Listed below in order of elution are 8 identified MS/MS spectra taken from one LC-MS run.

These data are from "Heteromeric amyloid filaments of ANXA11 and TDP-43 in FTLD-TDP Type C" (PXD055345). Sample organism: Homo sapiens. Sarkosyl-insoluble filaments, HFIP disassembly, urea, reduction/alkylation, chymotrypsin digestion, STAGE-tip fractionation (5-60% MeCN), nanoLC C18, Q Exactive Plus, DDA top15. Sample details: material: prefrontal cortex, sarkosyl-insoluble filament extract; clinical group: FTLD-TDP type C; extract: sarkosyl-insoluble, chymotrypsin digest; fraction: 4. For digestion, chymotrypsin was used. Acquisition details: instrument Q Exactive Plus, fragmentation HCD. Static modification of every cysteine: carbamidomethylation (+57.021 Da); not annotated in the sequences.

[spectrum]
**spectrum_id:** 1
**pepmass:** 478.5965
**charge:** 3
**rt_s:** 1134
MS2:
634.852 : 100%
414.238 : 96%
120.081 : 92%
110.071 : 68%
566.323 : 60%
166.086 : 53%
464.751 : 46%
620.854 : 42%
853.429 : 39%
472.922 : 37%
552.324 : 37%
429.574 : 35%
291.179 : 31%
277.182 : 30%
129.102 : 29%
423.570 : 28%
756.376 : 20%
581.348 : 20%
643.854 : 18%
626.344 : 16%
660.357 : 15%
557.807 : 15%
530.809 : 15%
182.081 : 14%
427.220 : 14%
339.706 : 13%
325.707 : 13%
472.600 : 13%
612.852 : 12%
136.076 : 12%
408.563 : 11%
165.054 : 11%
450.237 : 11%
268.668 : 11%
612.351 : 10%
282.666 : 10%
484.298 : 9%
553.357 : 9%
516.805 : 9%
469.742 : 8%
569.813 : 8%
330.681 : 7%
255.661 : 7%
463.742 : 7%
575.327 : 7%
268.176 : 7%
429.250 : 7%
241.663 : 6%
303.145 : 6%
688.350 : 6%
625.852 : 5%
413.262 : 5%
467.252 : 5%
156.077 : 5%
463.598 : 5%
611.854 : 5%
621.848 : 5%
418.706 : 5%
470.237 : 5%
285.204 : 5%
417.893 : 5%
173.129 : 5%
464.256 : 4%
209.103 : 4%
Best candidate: KRQPAPPREAHF
Confidence in the match: confident
Molecular formula: C64H100N22O16; Calculated mass: 1432.7688 Da; Precursor mass error: -0.8 ppm; Neutral mass: 1432.768 Da
Explained peaks: 166.086 [y1] | 303.145 [y2] | 756.376 [y6] | 853.429 [y7] | 427.220 [y7 2+] | 285.204 [b2] | 413.262 [b3] | 255.661 [b4 2+] | 581.348 [b5] | 291.179 [b5 2+] | 339.706 [b6 2+] | 530.809 [b9 2+] | 566.323 [b10 2+] | 634.852 [b11 2+] | 418.706 [y7-NH3 2+] | 268.176 [b2-NH3] | 282.666 [b5-NH3 2+] | 557.807 [b10-NH3 2+] | 625.852 [b11-H2O 2+] | 626.344 [b11-NH3 2+] | 553.357 [a5] | 472.922 [precursor-NH3 3+] | 209.103 [int AH] | 688.350 [int PPREAH] | 110.071 [Imm-H] | 120.081 [Imm-F]

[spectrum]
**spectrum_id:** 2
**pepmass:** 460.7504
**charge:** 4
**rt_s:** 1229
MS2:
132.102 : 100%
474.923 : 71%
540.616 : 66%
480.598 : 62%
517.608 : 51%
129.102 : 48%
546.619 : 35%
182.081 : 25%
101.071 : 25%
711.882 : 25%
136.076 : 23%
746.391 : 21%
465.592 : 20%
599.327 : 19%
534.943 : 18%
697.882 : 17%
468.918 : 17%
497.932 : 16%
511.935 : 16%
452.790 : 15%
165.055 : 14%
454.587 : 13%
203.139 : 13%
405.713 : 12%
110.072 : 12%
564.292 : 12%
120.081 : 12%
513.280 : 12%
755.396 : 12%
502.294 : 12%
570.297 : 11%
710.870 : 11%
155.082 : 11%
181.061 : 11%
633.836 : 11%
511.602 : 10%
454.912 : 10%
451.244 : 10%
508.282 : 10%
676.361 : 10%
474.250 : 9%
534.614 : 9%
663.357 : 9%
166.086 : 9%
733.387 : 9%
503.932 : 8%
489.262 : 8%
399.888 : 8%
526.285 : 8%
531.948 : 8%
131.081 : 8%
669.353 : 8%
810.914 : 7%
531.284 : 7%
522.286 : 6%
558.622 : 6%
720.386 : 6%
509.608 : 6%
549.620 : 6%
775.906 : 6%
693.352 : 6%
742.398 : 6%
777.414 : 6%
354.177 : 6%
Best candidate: RATGGNRTKTPGPGAQSAL
Confidence in the match: probable
Molecular formula: C75H130N28O26; Calculated mass: 1838.9711 Da; Precursor mass error: +0.8 ppm; Neutral mass: 1838.972 Da
Explained peaks: 132.102 [y1] | 203.139 [y2] | 489.262 [y5] | 522.286 [b10 2+] | 599.327 [b12 2+] | 399.888 [b12 3+] | 676.361 [b14 2+] | 451.244 [b14 3+] | 711.882 [b15 2+] | 474.923 [b15 3+] | 775.906 [b16 2+] | 517.608 [b16 3+] | 546.619 [b17 3+] | 570.297 [b18 3+] | 633.836 [y13-NH3 2+] | 513.280 [b10-H2O 2+] | 810.914 [b17-NH3 2+] | 354.177 [int PGAQ] | 101.071 [Imm-Q]

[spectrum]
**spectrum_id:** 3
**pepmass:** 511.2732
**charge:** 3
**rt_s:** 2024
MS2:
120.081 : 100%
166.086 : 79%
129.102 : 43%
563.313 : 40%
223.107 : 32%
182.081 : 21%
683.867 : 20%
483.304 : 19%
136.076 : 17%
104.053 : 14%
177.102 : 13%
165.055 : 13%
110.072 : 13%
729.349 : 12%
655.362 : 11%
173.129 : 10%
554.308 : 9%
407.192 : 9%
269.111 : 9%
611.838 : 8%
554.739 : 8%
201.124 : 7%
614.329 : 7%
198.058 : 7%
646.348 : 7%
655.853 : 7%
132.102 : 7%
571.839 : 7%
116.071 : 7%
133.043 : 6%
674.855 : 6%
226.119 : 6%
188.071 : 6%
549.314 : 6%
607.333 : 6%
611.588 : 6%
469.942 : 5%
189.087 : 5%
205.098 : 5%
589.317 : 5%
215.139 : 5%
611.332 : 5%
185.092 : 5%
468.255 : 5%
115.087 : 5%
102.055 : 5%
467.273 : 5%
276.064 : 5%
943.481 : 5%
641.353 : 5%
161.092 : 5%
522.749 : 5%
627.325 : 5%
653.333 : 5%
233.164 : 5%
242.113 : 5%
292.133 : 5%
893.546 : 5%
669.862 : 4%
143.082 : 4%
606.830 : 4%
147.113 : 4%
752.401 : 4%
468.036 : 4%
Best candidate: GSNKKTKHMLPSGF
Confidence in the match: probable
Molecular formula: C67H110N20O19S; Calculated mass: 1530.7977 Da; Precursor mass error: +0.1 ppm; Neutral mass: 1530.798 Da
Explained peaks: 166.086 [y1] | 223.107 [y2] | 407.192 [y4] | 563.313 [b10 2+] | 611.838 [b11 2+] | 683.867 [b13 2+] | 205.098 [y2-H2O] | 554.308 [b10-H2O 2+] | 646.348 [b12-H2O 2+] | 674.855 [b13-H2O 2+] | 185.092 [int PS] | 242.113 [int PSG] | 104.053 [Imm-M] | 110.072 [Imm-H] | 120.081 [Imm-F]

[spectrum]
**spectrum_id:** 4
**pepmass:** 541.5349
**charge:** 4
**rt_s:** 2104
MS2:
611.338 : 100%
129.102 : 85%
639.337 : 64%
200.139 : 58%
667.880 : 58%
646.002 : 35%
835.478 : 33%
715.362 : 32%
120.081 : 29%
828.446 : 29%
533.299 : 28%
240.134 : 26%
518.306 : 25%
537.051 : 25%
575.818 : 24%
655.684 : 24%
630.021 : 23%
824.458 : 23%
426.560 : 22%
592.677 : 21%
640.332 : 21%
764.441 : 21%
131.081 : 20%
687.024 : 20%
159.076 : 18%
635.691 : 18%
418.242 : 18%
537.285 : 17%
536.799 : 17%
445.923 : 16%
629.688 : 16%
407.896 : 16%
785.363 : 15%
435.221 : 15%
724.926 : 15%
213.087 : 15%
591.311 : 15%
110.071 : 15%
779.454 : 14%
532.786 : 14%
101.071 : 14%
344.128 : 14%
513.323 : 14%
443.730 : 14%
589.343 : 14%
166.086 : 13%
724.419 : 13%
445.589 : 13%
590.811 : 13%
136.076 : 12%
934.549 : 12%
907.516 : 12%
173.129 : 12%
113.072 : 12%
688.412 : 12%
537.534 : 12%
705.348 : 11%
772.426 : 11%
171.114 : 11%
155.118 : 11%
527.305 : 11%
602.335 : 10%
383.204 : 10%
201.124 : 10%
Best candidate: NIMREKNPDMVAGEKRKF
Confidence in the match: confident
Molecular formula: C92H155N29O27S2; Calculated mass: 2162.1089 Da; Precursor mass error: +0.8 ppm; Neutral mass: 2162.110 Da
Explained peaks: 166.086 [y1] | 764.441 [y6] | 835.478 [y7] | 418.242 [y7 2+] | 934.549 [y8] | 533.299 [y9 2+] | 590.811 [y10 2+] | 639.337 [y11 2+] | 426.560 [y11 3+] | 646.002 [y16 3+] | 443.730 [b7 2+] | 435.221 [b7-NH3 2+] | 200.139 [a2] | 537.285 [precursor-NH3 4+] | 344.128 [int PDM] | 120.081 [Imm-F] | 537.534 [precursor-NH3 4+ isotope] | 591.311 [y10 2+ isotope]
Further peaks fit a co-eluting peptide: GTVEKAEIIADKQSGKKRGF/4 at m/z 541.30, with 159.076 [b2] | 715.362 [b7] | 779.454 [y7] | 828.446 [b8] | 907.516 [y8]

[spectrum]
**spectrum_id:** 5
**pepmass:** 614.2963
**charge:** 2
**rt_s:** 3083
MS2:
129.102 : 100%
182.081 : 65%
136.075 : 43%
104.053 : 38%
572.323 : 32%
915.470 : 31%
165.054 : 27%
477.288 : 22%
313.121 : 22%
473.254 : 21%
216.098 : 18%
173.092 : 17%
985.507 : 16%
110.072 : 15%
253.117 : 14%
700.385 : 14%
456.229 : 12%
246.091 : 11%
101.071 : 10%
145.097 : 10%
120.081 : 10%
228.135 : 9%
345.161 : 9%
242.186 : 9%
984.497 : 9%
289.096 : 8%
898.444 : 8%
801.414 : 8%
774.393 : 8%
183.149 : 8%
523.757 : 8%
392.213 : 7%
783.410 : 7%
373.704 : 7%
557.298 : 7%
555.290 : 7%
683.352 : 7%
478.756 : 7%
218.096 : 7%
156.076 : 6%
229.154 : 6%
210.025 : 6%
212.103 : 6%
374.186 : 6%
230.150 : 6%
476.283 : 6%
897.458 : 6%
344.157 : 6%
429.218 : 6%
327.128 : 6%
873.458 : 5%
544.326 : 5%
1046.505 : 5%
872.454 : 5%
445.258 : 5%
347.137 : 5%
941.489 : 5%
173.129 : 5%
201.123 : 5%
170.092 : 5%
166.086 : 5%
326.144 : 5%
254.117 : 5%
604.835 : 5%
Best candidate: KNMVVQTNMY
Confidence in the match: confident
Molecular formula: C52H86N14O16S2; Calculated mass: 1226.5788 Da; Precursor mass error: -0.6 ppm; Neutral mass: 1226.578 Da
Explained peaks: 182.081 [y1] | 313.121 [y2] | 374.186 [b3] | 473.254 [b4] | 572.323 [b5] | 700.385 [b6] | 915.470 [b8] | 1046.505 [b9] | 523.757 [b9 2+] | 456.229 [b4-NH3] | 555.290 [b5-NH3] | 683.352 [b6-NH3] | 783.410 [b7-H2O] | 392.213 [b7-H2O 2+] | 897.458 [b8-H2O] | 898.444 [b8-NH3] | 445.258 [a4] | 544.326 [a5] | 216.098 [int TN] | 218.096 [int NM-CO] | 228.135 [int VQ] | 246.091 [int NM] | 326.144 [int QTN-H2O] | 344.157 [int QTN] | 345.161 [int NMV] | 347.137 [int TNM] | 101.071 [Imm-Q] | 104.053 [Imm-M] | 136.075 [Imm-Y]

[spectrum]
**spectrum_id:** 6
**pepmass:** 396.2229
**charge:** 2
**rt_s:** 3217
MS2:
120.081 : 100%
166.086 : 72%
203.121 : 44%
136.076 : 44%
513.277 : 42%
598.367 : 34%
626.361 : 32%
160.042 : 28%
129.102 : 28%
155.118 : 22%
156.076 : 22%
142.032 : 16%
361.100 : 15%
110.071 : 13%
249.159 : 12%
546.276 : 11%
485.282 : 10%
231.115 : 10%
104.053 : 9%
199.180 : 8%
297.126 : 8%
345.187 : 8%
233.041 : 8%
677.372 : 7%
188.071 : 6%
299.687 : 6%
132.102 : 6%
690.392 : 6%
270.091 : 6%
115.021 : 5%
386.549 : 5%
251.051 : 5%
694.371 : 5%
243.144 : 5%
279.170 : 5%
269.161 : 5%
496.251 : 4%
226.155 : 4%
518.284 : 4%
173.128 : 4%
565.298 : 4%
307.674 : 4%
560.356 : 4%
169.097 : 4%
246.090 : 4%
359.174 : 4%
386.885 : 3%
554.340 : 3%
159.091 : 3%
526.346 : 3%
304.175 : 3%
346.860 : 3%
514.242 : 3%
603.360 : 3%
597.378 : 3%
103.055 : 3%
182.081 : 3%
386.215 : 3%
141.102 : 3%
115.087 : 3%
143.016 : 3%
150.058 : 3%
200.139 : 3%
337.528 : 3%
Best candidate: TSRPALF
Confidence in the match: probable
Molecular formula: C36H58N10O10; Calculated mass: 790.4337 Da; Precursor mass error: -3.1 ppm; Neutral mass: 790.431 Da
Explained peaks: 166.086 [y1] | 279.170 [y2] | 603.360 [y5] | 690.392 [y6] | 345.187 [b3] | 513.277 [b5] | 626.361 [b6] | 496.251 [b5-NH3] | 485.282 [a5] | 598.367 [a6] | 120.081 [Imm-F]

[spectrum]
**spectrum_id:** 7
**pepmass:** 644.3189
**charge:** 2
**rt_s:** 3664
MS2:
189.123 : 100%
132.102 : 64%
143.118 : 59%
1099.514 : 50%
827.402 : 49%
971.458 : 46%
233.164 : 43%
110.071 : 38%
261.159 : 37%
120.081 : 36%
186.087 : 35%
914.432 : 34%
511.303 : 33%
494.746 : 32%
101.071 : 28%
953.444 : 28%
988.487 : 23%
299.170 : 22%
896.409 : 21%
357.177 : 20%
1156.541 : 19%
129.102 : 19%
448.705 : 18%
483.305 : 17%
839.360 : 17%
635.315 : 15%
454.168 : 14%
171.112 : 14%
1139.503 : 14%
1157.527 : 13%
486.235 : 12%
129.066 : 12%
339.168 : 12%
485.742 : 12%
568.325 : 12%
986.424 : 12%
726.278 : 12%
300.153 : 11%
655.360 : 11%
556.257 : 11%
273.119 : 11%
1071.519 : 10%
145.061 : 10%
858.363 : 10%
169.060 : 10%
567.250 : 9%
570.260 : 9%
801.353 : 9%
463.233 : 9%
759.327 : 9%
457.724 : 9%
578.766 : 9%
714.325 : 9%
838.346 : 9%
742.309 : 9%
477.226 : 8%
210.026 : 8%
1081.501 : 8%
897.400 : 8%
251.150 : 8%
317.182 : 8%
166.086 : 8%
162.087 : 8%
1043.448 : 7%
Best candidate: IFLHGSGDSGQGL
Confidence in the match: confident
Molecular formula: C56H86N16O19; Calculated mass: 1286.6255 Da; Precursor mass error: -1.8 ppm; Neutral mass: 1286.623 Da
Explained peaks: 132.102 [y1] | 189.123 [y2] | 317.182 [y3] | 261.159 [b2] | 511.303 [b4] | 568.325 [b5] | 655.360 [b6] | 827.402 [b8] | 914.432 [b9] | 457.724 [b9 2+] | 971.458 [b10] | 486.235 [b10 2+] | 1099.514 [b11] | 1156.541 [b12] | 578.766 [b12 2+] | 171.112 [y2-H2O] | 299.170 [y3-H2O] | 300.153 [y3-NH3] | 357.177 [y4-NH3] | 759.327 [y9-H2O] | 1157.527 [y12-NH3] | 953.444 [b10-H2O] | 477.226 [b10-H2O 2+] | 1081.501 [b11-H2O] | 1139.503 [b12-NH3] | 570.260 [b12-NH3 2+] | 233.164 [a2] | 483.305 [a4] | 1071.519 [a11] | 635.315 [precursor-H2O 2+] | 145.061 [int GS] | 186.087 [int GQ] | 251.150 [int LH] | 273.119 [int SGQ] | 101.071 [Imm-Q] | 110.071 [Imm-H] | 120.081 [Imm-F]

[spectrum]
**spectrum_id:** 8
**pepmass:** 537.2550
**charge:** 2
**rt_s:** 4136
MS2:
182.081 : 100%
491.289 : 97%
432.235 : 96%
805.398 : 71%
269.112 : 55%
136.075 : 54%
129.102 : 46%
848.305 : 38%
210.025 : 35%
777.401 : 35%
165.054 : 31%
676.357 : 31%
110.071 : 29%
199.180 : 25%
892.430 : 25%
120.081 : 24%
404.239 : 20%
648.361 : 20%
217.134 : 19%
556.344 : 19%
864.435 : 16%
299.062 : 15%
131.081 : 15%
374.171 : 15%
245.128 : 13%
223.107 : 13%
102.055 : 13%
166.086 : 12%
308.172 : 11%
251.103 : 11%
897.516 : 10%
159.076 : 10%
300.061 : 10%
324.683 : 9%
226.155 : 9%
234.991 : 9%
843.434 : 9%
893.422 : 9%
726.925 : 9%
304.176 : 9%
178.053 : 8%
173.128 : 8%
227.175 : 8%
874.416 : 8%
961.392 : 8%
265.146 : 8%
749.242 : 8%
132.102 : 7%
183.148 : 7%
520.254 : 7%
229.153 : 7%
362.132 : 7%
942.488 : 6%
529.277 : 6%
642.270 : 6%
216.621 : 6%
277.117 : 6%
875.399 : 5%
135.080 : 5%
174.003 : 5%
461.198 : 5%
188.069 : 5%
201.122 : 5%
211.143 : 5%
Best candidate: RFQPFESY
Confidence in the match: confident
Molecular formula: C51H68N12O14; Calculated mass: 1072.4978 Da; Precursor mass error: -2.2 ppm; Neutral mass: 1072.495 Da
Explained peaks: 182.081 [y1] | 269.112 [y2] | 642.270 [y5] | 304.176 [b2] | 432.235 [b3] | 265.146 [b4 2+] | 676.357 [b5] | 805.398 [b6] | 892.430 [b7] | 251.103 [y2-H2O] | 874.416 [b7-H2O] | 875.399 [b7-NH3] | 404.239 [a3] | 648.361 [a5] | 777.401 [a6] | 864.435 [a7] | 217.134 [int PF-CO] | 245.128 [int PF] | 277.117 [int FE] | 374.171 [int PFE] | 520.254 [int FQPF] | 102.055 [Imm-E] | 120.081 [Imm-F] | 136.075 [Imm-Y]